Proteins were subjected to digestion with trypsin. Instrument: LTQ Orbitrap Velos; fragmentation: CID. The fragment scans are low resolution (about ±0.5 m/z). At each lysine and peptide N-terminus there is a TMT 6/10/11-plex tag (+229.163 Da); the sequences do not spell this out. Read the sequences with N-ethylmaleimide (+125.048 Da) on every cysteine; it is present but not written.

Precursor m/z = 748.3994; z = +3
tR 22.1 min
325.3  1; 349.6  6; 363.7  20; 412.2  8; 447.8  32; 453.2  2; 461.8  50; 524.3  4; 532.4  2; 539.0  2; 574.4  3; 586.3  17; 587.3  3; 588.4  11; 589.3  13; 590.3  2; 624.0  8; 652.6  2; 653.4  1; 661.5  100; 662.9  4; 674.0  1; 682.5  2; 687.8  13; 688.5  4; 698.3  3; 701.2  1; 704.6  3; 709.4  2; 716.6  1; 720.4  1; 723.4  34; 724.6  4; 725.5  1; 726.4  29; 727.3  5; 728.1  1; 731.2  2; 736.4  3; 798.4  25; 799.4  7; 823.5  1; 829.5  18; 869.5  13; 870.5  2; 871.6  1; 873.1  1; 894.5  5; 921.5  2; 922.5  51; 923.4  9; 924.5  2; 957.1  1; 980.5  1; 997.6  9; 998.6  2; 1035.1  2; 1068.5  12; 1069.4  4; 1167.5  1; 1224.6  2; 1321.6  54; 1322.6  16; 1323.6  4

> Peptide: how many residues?
Peptide length = 22 residues.

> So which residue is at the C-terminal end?
Residue: arginine (R).

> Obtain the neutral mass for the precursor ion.
Take the m/z, subtract 1.00728, multiply what remains by 3, and you get 2242.176 Da.

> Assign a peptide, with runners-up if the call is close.
GSGTGHPVPGVAQAPDSPAGVR
Estimated confidence: 99%

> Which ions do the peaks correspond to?
- 586.3: y6+
- 798.4: y8+ +PD
- 869.5: y9+ +A
- 997.6: y10+ +Q
- 1068.5: y11+ +A
- 1224.6: y13+ +GV
- 1321.6: y14+ +P
- 661.5: y14++
- 532.4: b4+
- 589.3: b5+ +G
- 726.4: b6+ +H
- 363.7: b6++
- 412.2: b7++ +P
- 922.5: b8+ +V
- 461.8: b8++
- 539.0: b10++ +PG
- 588.4: b11++ +V
- 687.8: b13++ +AQ
- 723.4: b14++ +A
- 829.5: b16++ +PD
- 1035.1: b21++
- 698.3: a6+
- 894.5: a8+
- 587.3: y6+ M+1
- 590.3: b5+ M+1
- 727.3: b6+ M+1
- 799.4: y8+ M+1
- 870.5: y9+ M+1
- 923.4: b8+ M+1
- 998.6: y10+ M+1
- 1069.4: y11+ M+1
- 1322.6: y14+ M+1

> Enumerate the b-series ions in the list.
b4, b5, b6, b7, b8, b10, b11, b13, b14, b16 and b21.

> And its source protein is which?
Beta-1-syntrophin (Sntb1, Q99L88), residues 70 to 91.